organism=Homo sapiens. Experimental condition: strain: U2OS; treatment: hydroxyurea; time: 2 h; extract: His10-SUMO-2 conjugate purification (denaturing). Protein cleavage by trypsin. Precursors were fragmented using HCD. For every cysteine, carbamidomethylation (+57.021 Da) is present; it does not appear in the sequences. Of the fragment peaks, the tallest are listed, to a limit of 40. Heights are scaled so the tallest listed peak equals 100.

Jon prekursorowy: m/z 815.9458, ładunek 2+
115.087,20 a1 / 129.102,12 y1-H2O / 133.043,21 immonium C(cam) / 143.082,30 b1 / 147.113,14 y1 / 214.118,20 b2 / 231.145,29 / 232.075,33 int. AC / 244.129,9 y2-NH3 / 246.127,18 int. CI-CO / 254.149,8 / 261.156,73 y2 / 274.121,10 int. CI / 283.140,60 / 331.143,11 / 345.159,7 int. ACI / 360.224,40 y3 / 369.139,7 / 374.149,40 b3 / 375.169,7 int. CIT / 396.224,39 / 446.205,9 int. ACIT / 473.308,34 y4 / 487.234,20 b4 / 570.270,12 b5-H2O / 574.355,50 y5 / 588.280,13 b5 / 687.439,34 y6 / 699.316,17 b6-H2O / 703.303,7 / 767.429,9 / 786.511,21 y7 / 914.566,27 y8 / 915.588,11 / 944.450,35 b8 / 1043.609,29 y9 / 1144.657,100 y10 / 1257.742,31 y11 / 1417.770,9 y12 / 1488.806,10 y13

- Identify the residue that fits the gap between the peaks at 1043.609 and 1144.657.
  That is a gap of 101.048, so it matches threonine (T) (residue mass 101.048).

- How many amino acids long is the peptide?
  Number of residues: 14.

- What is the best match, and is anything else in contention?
  1. (+43.01)-VACITEQVLTLVNK [high, 99%]

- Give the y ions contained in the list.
  y1, y2, y3, y4, y5, y6, y7, y8, y9, y10, y11, y12 and y13.